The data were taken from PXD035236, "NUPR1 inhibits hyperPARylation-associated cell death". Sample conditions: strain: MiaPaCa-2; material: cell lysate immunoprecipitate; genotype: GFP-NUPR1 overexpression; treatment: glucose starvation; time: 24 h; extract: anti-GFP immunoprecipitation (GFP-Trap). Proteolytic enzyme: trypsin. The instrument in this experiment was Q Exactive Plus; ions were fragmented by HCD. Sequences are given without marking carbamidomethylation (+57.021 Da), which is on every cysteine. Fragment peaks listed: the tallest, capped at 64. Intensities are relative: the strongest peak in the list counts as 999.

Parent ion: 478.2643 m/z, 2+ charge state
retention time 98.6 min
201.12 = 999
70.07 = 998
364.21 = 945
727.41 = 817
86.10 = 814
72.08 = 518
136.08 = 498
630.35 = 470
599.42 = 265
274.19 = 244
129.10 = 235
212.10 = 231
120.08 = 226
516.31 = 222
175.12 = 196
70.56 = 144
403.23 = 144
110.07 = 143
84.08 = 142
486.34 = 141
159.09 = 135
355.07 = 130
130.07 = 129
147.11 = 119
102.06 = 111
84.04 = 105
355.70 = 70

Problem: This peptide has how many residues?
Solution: It has 8 residues.

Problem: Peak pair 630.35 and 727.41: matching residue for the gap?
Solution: The step is 97.06; proline (P) has residue mass 97.05 and matches it.

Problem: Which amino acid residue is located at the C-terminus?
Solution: Arginine, written R.

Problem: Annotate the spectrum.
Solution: [(175.12, "y1"), (274.19, "y2"), (403.23, "y3"), (516.31, "y4"), (630.35, "y5"), (727.41, "y6"), (364.21, "y6²⁺"), (355.70, "y6-NH3²⁺"), (201.12, "a2"), (212.10, "int(PN)"), (70.07, "immonium P"), (72.08, "immonium V"), (84.04, "immonium E-H2O"), (86.10, "immonium L/I"), (102.06, "immonium E")]

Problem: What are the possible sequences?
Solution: DLPNIEVR
How sure: almost certain